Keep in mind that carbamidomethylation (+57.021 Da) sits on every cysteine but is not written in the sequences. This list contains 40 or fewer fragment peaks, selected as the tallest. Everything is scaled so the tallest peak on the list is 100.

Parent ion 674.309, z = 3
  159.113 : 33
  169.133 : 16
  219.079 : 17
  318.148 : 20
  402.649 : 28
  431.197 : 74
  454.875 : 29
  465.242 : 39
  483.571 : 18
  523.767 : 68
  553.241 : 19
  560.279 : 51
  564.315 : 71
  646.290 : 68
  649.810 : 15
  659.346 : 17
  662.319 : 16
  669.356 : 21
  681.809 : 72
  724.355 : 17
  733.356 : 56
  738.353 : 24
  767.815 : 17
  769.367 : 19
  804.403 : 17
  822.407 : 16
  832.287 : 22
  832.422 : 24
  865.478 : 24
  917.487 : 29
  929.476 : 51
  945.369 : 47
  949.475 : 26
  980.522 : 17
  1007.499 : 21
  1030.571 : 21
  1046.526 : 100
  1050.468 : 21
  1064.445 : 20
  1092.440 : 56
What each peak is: b8 = 1092.440, y7 = 733.356, y9 = 929.476, b7 = 945.369, y9++ = 465.242, y8 = 832.422, y9-CH4SO = 865.478, b6 = 832.287, y7-CH4SO = 669.356, a8 = 1064.445, y6 = 662.319
Rank 1: CCNHPYLFPVAAM[Oxidation]EAPK, probability 0.35
Observed mass: 2019.905 Da

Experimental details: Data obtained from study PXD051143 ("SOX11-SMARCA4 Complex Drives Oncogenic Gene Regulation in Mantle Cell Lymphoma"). The analysed material came from Homo sapiens. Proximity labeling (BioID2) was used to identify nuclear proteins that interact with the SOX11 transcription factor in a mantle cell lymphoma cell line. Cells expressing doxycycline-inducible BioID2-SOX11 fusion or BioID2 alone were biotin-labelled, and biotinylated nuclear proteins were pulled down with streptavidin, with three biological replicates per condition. enzyme=trypsin. Acquisition details: instrument Orbitrap Fusion Lumos, fragmentation HCD.